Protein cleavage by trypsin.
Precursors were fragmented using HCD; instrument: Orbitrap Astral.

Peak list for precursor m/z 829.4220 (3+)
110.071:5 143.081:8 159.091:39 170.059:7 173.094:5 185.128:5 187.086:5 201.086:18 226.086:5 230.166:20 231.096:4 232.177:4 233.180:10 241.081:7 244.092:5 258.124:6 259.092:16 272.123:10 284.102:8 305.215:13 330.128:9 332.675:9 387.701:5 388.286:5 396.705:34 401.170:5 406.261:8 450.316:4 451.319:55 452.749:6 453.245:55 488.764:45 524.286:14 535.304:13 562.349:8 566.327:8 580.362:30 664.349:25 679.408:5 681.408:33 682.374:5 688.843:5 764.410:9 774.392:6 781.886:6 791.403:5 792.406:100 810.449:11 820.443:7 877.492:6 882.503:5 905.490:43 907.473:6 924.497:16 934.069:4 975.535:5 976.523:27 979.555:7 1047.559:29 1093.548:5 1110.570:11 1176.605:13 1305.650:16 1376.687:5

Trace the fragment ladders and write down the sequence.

Precursor m/z 829.4220, charge 3+, neutral mass 2485.244 Da.

For the y series, read from the C-terminus and start from water plus a proton (19.018):
y1 451.319: +432.301 = K(+304.21)
y2 580.362: +129.043 = E
y3 681.408: +101.046 = T
y4 810.449: +129.041 = E
y5 924.497: +114.048 = N
y6 1110.570: +186.073 = W
Whole peptide (MH+) minus the last y ion: 1375.68 = a gap (residues unknown)

The b series is read from the N-terminus and starts from a proton (1.007):
b1 406.261: +405.254 = T with the terminal +304.21
b2 535.304: +129.043 = E
b3 664.349: +129.045 = E
b4 792.406: +128.057 = Q
b5 905.490: +113.084 = L/I
b6 976.523: +71.033 = A
b7 1047.559: +71.036 = A
b8 1176.605: +129.046 = E
b9 1305.650: +129.045 = E
b10 1376.687: +71.037 = A

Matched peptide: [TMTpro]-TEEQIAAEEAWNETEK[TMTpro]. Calculated mass: 2485.247 Da. The steps do not tell L from I, so the letters chosen there are not shown by the ladders.

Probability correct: 0.99
Peaks accounted for: b4 (792.406), y1 (451.319), b5 (905.490), imm. W (159.091), y3 (681.408), y2 (580.362), b7 (1047.559), b6 (976.523), b3 (664.349), internal AE (201.086), y5 (924.497), internal EE (259.092), b9 (1305.650), intact tag (305.215), b8 (1176.605), b2 (535.304), y4 (810.449), y6 (1110.570), internal AAE (272.123), a4 (764.410), internal AEE (330.128), internal AA (143.081), b1 (406.261), y2-H2O (562.349), internal EE-H2O (241.081), internal AW (258.124), y5-NH3 (907.473), b4-H2O (774.392), a5 (877.492), internal NE (244.092), b10 (1376.687), internal AE-CO (173.094), y6-NH3 (1093.548), internal IA (185.128), internal ET (231.096)